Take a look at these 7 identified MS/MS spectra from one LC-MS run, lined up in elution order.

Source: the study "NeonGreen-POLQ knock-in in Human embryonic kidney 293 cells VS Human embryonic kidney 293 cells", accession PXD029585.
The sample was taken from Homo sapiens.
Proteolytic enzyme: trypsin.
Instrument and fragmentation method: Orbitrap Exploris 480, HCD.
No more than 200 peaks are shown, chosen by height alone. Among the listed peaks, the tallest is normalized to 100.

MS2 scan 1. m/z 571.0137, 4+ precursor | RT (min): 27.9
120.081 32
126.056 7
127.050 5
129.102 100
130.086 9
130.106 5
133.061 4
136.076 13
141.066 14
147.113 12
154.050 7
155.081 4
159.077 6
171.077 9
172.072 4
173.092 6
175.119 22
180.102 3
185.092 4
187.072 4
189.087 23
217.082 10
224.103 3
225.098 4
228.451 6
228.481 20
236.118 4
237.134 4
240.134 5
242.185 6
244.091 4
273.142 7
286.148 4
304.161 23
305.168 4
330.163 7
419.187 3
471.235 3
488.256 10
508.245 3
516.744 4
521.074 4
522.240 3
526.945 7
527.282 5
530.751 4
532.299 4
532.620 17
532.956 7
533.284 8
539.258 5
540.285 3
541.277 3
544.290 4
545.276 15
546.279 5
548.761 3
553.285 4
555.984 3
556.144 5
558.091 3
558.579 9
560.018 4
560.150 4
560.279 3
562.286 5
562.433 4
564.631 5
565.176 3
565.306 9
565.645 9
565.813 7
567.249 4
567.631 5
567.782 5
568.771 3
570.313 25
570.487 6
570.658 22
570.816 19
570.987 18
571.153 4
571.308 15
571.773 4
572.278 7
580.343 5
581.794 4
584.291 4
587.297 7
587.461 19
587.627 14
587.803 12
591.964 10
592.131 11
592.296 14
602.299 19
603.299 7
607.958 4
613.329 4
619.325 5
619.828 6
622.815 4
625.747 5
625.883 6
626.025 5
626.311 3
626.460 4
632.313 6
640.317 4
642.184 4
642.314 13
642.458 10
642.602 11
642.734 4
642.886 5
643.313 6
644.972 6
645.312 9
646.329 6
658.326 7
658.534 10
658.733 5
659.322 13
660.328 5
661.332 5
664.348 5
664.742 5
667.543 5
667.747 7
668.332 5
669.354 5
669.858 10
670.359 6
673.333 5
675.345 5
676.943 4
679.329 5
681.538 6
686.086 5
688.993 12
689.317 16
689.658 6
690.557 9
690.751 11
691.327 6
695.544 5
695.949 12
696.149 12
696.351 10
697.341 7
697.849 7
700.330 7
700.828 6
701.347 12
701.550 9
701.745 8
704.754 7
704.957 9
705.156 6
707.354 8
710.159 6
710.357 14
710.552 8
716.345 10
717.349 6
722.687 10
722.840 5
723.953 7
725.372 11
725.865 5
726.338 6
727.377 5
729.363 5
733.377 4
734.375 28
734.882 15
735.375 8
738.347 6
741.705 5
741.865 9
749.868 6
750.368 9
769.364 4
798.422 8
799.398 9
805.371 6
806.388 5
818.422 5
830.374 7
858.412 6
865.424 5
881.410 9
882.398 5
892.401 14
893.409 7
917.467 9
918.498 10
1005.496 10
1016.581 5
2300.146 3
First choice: SEDQSHVVQEHLSEEKDER (very likely)
Assigned peaks: a2 (189.087), y2 (304.161), y1 (175.119), y7 (892.401), y17+++ (688.993), b2 (217.082), y8 (1005.496), y12++ isotope (750.368), y13++ (799.398), y7 isotope (893.409), y5-H2O (658.326), y11++ (700.330), y12++ (749.868), y11-H2O++ (691.327), y11++ isotope (700.828), y6 (805.371), b8 (882.398), y2-H2O (286.148), y15+++ (607.958), y2 isotope (305.168), y3 (419.187)

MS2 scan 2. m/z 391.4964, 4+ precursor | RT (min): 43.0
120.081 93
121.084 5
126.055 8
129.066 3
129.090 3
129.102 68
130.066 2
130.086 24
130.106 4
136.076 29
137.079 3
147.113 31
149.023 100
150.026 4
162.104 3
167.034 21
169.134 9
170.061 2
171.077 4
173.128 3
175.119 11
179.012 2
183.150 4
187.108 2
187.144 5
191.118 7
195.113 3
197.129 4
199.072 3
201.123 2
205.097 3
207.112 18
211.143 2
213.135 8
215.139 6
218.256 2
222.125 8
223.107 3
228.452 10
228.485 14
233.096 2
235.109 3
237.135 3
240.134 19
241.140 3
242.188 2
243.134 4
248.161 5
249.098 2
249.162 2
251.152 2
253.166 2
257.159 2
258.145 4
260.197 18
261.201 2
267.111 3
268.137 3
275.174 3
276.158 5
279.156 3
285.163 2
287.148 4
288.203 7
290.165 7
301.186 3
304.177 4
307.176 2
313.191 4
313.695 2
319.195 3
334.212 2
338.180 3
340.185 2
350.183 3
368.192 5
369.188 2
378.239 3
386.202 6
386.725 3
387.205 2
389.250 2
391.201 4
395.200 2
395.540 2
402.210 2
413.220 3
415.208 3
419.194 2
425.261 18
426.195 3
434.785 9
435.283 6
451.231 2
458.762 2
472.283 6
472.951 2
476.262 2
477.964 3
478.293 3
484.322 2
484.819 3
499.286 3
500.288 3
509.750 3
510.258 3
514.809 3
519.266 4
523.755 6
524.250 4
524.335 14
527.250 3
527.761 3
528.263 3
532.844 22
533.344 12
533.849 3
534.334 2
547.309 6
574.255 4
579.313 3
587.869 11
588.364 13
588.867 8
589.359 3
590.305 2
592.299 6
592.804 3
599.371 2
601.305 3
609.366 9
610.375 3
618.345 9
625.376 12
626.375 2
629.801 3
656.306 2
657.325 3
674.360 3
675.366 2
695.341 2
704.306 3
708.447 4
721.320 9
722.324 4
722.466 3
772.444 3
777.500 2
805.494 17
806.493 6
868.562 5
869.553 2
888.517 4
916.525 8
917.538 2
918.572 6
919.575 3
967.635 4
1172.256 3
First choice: IEKQPVLRPLELK (near certain)
Assigned peaks: y1-H2O (129.102), y1 (147.113), y1-NH3 (130.086), y9++ (532.844), y2 (260.197), y9-NH3++ (524.335), y10-NH3++ (588.364), y9++ isotope (533.344), b10++ (587.869), y7++ (434.785), y10-NH3++ isotope (588.867), y7++ isotope (435.283), a2 (215.139), y7 (868.562), b2 (243.134), y1-H2O isotope (130.106), y8 (967.635), y6++ (378.239), b4 (499.286), y9++ 2nd isotope (533.849), y8++ isotope (484.819), b4-H2O++ (241.140), b5-NH3 (579.313), y2-H2O (242.188), y8++ (484.322), y5 (599.371), y2 isotope (261.201)

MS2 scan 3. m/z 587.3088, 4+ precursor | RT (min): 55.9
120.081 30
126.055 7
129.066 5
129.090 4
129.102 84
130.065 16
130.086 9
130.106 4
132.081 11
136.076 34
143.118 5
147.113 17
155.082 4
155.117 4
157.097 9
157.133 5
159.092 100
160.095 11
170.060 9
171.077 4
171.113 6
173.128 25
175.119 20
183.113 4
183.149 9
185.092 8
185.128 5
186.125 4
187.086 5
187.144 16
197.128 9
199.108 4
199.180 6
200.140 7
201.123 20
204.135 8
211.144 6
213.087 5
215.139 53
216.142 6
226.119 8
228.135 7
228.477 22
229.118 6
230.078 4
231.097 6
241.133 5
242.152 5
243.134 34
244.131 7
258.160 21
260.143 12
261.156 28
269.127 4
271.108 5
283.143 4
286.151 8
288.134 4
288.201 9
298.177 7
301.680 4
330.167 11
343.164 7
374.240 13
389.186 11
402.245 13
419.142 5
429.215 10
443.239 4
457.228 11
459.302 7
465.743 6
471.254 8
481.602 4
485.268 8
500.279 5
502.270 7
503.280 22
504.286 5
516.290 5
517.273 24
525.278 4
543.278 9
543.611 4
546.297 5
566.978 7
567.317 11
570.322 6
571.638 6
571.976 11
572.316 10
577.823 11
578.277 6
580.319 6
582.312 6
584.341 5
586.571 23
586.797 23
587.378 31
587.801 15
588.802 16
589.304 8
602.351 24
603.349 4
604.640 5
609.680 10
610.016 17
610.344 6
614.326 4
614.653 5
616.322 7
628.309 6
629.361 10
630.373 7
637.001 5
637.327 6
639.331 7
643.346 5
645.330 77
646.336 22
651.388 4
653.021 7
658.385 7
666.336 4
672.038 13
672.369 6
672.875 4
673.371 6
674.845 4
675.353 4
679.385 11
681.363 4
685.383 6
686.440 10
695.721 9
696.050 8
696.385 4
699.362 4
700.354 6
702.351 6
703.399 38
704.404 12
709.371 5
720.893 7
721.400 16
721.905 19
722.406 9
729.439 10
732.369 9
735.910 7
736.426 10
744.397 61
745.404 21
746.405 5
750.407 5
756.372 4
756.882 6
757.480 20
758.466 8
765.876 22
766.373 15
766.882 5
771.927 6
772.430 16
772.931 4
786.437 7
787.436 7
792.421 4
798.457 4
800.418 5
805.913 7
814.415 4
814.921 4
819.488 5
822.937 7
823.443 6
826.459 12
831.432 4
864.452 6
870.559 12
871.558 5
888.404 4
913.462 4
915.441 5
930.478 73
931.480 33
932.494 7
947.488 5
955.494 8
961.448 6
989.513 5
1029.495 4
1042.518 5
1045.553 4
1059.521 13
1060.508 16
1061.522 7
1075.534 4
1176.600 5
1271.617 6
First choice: MKEINSEEVKINDITVEINK (near certain)
Assigned peaks: y1-H2O (129.102), y6 (703.399), y2 (261.156), y5 (602.351), y4 (503.280), b13++ (765.876), y1 (147.113), b9 (1060.508), b13++ isotope (766.373), y3 (374.240), b2 (260.143), y6 isotope (704.404), b3 (389.186), y1-NH3 (130.086), y4-H2O (485.268), y2-NH3 (244.131), b4 (502.270), b13-H2O++ (756.882), y6-H2O (685.383), y4 isotope (504.286), y5-H2O (584.341), y9 (1045.553), y5 isotope (603.349), b12-H2O++ (699.362), y5++ (301.680), b16-H2O++ (913.462), y1-H2O isotope (130.106)
Another precursor seems to contribute: LEWVQDNIR/2 at m/z 586.81, with y1 (175.119), b2 (243.134), y2 (288.201), y3 (402.245), b3 (429.215), y4 (517.273), y5 (645.330), y6 (744.397), y7 (930.478), y8 (1059.521)

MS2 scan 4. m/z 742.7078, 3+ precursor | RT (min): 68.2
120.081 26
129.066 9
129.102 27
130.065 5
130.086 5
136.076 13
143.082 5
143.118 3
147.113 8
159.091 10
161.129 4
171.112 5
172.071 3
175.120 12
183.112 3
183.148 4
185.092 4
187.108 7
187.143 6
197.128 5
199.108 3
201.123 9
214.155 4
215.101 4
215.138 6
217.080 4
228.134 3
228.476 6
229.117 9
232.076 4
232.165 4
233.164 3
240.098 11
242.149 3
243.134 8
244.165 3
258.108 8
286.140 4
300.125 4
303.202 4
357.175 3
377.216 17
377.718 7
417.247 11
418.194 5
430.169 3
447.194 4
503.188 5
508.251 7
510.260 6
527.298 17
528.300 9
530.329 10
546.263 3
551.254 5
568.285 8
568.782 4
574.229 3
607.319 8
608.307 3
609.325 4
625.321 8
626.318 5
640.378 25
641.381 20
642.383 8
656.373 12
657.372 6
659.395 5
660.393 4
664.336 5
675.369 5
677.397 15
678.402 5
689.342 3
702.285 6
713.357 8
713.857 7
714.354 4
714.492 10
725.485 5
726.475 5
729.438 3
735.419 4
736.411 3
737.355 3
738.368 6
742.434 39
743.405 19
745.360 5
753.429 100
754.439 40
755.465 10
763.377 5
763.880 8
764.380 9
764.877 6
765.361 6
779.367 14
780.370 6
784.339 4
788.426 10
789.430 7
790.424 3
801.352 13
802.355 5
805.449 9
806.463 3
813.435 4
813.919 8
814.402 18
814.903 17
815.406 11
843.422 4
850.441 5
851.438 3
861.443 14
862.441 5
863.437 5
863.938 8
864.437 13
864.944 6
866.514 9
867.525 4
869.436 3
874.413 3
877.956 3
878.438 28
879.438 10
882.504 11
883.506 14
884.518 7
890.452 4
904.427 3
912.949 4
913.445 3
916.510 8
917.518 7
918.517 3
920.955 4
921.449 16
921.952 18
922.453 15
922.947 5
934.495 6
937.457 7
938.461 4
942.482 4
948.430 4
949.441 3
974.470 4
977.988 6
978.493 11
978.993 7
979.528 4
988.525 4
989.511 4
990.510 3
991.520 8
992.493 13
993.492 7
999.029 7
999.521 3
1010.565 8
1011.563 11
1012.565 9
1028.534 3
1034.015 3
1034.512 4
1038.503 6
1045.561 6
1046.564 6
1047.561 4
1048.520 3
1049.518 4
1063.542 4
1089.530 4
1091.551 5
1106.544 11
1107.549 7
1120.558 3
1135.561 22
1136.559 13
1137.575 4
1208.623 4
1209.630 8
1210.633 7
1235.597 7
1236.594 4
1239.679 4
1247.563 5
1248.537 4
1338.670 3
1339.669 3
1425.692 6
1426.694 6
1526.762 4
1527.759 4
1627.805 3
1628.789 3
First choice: KATATTTWMVPTAQEVFSEK (near certain)
Assigned peaks: y1-H2O (129.102), imm F (120.081), y10 (1135.561), b8 (861.443), b9 (992.493), y10 isotope (1136.559), imm W (159.091), y1 (147.113), y10++ (568.285), b9 isotope (993.492), y8 (937.457), y6 (738.368), y9 (1038.503), y4 (510.260), y1-NH3 (130.086), b8 isotope (862.441), b7 (675.369), b10 (1091.551), y19++ (1049.518), y8 isotope (938.461), b8-H2O (843.422), b9-H2O (974.470), y5 (609.325), y10++ isotope (568.782), b2-NH3 (183.112), b5-H2O++ (228.134)

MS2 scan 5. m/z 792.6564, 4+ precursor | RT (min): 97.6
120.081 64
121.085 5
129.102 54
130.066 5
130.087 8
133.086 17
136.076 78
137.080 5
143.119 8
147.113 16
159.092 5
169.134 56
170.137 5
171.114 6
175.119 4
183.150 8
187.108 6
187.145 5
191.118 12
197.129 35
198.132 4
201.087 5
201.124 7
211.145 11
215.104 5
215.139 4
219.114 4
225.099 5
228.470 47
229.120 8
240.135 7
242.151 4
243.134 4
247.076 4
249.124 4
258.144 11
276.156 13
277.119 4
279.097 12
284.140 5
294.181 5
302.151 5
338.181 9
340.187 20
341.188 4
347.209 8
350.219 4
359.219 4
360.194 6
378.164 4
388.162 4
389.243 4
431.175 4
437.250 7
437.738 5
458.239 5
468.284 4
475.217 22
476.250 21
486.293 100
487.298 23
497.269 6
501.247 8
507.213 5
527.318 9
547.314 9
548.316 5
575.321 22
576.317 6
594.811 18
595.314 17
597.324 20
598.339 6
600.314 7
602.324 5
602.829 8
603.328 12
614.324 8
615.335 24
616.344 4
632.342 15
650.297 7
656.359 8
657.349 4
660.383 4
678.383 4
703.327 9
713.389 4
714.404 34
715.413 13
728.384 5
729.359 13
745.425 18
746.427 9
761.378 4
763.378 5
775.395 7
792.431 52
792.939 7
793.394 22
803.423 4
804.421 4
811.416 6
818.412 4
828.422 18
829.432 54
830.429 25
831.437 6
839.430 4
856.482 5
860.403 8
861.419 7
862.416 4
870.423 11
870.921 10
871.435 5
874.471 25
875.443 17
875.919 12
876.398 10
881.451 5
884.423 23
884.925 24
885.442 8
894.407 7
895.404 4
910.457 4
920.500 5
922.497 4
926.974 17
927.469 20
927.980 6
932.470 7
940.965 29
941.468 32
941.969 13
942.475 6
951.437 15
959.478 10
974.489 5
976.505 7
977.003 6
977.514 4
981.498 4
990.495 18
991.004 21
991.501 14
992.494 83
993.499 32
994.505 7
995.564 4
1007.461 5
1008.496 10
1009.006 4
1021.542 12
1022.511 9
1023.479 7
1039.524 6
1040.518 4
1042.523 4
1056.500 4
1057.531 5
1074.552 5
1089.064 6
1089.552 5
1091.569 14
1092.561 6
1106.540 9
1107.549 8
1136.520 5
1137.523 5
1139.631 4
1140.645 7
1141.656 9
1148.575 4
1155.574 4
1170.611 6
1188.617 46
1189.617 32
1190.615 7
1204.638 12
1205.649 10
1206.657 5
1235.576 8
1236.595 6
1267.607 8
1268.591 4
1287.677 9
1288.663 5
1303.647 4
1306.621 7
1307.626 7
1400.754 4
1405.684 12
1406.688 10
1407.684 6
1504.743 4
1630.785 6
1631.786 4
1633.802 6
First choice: AFKEVGIEFMDLYSHLVPVYDVEPLEK (near certain)
Assigned peaks: y4 (486.293), y8 (992.494), imm Y (136.076), imm F (120.081), VP-CO internal (169.134), y7 (829.432), y1-H2O (129.102), y10 (1188.617), VP internal (197.129), y6 (714.404), y10 isotope (1189.617), y8 isotope (993.499), b16++ isotope (941.468), b16++ (940.965), b8 (874.471), y7 isotope (830.429), b15++ isotope (884.925), y5 (615.335), b15++ (884.423), y4 isotope (487.298), b5 (575.321), PVYD internal (475.217), b17++ isotope (991.004), b4 (476.250), y5-H2O (597.324), EPL internal (340.187), y10++ (594.811), b7 (745.425), b17++ (990.495), y10++ isotope (595.314), y1 (147.113), b6 (632.342), b17++ 2nd isotope (991.501), y9 (1091.569), y2 (276.156), y6 isotope (715.413), b16++ 2nd isotope (941.969), YD internal (279.097), b9 (1021.542), a2 (191.118), b15-NH3++ (875.919), y2-H2O (258.144), PL internal (211.145), SHL internal (338.181), PVYDVE internal (703.327), y11 (1287.677), b7 isotope (746.427), y1-NH3 (130.087), GI-CO internal (143.119), EV internal (229.120), b11 (1267.607), LYSH internal (501.247), b3 (347.209), PL-CO internal (183.150), y10 2nd isotope (1190.615), y8 2nd isotope (994.505), SHLV internal (437.250), EV-CO internal (201.124), PVY internal (360.194), y7 2nd isotope (831.437), DV-CO internal (187.108), b16++ 3rd isotope (942.475), y7-H2O (811.416), y10-H2O (1170.611), GI internal (171.114), b14 (1630.785), b4-H2O (458.239), VP-CO internal isotope (170.137), SH internal (225.099), YDVE internal (507.213), imm F isotope (121.085), y2-NH3++ (130.066), DV internal (215.104), imm Y isotope (137.080), b13-H2O++ (763.378), y8-H2O (974.489), b8++ (437.738), EPL internal isotope (341.188), b14 isotope (1631.786), VP internal isotope (198.132), b2 (219.114), EF internal (277.119), EF-CO internal (249.124), IE internal (243.134), VYD internal (378.164), y3 (389.243), MD internal (247.076), HLV internal (350.219), y4-H2O (468.284), IE-CO internal (215.139), YSH internal (388.162), b17-H2O++ (981.498)

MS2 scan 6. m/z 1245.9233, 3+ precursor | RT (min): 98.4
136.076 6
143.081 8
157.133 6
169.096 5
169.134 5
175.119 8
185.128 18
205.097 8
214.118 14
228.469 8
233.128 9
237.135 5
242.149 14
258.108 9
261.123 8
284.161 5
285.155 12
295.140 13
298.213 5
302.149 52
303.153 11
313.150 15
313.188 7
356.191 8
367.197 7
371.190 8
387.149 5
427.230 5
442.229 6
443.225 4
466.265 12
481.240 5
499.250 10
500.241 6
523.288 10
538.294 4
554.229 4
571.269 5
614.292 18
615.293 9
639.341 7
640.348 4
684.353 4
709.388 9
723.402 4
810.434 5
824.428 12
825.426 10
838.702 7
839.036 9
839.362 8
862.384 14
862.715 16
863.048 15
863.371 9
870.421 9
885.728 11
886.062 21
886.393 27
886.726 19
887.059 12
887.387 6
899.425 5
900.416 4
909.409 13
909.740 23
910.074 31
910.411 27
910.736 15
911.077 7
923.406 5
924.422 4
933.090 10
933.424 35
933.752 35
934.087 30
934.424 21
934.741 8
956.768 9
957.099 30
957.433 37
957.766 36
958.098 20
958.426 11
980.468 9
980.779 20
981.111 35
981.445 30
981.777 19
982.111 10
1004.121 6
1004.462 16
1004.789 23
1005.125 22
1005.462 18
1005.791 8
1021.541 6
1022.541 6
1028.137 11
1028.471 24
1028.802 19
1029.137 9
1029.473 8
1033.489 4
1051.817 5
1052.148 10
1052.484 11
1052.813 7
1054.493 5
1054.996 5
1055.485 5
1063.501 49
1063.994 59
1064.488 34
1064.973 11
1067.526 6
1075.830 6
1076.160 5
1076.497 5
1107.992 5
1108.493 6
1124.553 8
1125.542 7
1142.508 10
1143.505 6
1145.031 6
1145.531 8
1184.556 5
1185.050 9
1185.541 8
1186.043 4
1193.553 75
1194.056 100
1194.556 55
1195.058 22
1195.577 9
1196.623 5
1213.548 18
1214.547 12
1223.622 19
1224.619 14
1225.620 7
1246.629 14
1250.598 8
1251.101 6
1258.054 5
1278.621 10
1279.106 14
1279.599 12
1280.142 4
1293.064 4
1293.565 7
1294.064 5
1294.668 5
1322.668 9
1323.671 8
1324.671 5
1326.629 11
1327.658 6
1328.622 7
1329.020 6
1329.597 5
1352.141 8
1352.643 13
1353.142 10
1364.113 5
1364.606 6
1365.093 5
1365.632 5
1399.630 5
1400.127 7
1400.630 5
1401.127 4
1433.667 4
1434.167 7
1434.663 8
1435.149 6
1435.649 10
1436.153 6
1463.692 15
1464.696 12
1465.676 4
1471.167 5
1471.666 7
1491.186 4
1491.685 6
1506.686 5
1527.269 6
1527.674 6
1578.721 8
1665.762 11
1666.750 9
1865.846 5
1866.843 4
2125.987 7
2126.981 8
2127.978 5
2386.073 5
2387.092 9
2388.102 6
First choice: IALQEEADYFGIPYPYSLSDHLANEMETYSLR (near certain)
Assigned peaks: y20++ isotope (1194.056), y20++ (1193.553), y18++ isotope (1063.994), y20++ 2nd isotope (1194.556), y18++ (1063.501), y16++ (933.424), y18++ 2nd isotope (1064.488), y8 (1028.471), y20++ 3rd isotope (1195.058), y10 (1213.548), b2 (185.128), y12 (1463.692), y23++ isotope (1352.643), y10 isotope (1214.547), y12 isotope (1464.696), y14 (1665.762), y11 (1326.629), y9 (1142.508), y22++ (1278.621), y23++ 2nd isotope (1353.142), b8 (870.421), y20 isotope (2387.092), y20-NH3++ (1185.050), y8 isotope (1029.473), y18 isotope (2126.981), y24++ 2nd isotope (1434.663), y23++ (1352.141), y19++ isotope (1145.531), y20-NH3++ isotope (1185.541), y1 (175.119), LQE internal (371.190), y13 (1578.721), y18 (2125.987), y5 (639.341), ALQ internal (313.188), y24++ isotope (1434.167), y20 2nd isotope (2388.102), a2 (157.133), y19++ (1145.031), ALQE internal (442.229), imm Y (136.076), y25++ isotope (1491.685), y9 isotope (1143.505), b3 (298.213), y7 (899.425), y18-H2O++ isotope (1054.996), YFGI internal (481.240), y16 (1865.846), y20 (2386.073), y18 2nd isotope (2127.978), y20-H2O++ (1184.556), QEE internal (387.149), y18-H2O++ (1054.493), b9 (1033.489), y24++ (1433.667), y20-NH3++ 2nd isotope (1186.043), y25++ (1491.186), y5 isotope (640.348), b6 (684.353), y4 (538.294), y16-H2O++ (924.422), y16 isotope (1866.843)

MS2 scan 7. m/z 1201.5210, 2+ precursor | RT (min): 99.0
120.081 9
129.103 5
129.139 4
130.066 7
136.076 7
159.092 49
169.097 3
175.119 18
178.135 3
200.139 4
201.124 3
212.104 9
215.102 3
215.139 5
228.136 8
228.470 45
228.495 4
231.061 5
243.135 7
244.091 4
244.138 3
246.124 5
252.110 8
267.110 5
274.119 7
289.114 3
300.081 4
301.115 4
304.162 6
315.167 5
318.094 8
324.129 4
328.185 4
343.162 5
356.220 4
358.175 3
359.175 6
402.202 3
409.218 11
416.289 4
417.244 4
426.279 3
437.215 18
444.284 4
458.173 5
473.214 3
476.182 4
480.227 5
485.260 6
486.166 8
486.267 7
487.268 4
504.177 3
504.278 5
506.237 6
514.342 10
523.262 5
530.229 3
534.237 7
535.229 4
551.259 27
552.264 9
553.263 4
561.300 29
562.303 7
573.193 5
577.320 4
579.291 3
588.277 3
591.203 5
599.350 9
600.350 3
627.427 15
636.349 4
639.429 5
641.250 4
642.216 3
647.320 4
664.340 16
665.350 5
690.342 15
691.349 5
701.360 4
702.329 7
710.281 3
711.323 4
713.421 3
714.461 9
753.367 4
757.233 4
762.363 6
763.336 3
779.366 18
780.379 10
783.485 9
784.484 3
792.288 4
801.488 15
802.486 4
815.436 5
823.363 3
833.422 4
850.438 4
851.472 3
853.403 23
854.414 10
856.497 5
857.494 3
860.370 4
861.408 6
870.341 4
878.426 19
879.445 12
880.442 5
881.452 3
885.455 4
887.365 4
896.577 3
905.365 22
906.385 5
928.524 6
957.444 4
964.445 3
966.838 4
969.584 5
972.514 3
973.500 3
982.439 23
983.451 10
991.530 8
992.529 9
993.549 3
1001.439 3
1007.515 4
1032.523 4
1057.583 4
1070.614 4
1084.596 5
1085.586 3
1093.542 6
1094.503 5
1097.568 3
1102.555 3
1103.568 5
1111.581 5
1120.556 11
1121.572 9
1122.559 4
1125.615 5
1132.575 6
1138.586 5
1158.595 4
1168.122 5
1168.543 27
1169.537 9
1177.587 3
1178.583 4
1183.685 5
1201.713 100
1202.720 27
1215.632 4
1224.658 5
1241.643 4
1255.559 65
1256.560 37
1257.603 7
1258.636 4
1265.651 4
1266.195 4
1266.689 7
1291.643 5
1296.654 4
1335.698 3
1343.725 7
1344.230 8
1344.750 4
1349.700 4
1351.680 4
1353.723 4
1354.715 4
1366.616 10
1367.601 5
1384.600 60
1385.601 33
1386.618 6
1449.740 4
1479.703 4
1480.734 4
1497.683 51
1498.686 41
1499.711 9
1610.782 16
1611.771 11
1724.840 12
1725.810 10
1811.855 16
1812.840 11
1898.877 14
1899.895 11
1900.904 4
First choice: DDSWSSNLLESWEYEGSLER (near certain)
Assigned peaks: y10 (1255.559), y11 (1384.600), y12 (1497.683), imm W (159.092), y12 isotope (1498.686), y10 isotope (1256.560), y11 isotope (1385.601), y5 (561.300), y9 (1168.543), y7 (853.403), y8 (982.439), b8 (905.365), y1 (175.119), y15 (1811.855), y13 (1610.782), y6 (690.342), y16 (1898.877), y16 isotope (1899.895), y8 isotope (983.451), y7 isotope (854.414), y9 isotope (1169.537), b4-H2O (486.166), NL internal (228.136), b3 (318.094), imm Y (136.076), SW internal (274.119), LE internal (243.135), y4-H2O (486.267), y5 isotope (562.303), y2 (304.162), LE-CO internal (215.139), SNL internal (315.167), y4 (504.278), SW-CO internal (246.124), b5 (591.203), y6 isotope (691.349), b2 (231.061), b5-H2O (573.193), b3-H2O (300.081), y3 (417.244), y16 2nd isotope (1900.904), b8-H2O (887.365), LLE internal (356.220), y4-H2O isotope (487.268), b7 (792.288), NL-CO internal (200.139), y8-H2O (964.445), SL internal (201.124), SSN internal (289.114), b4 (504.177)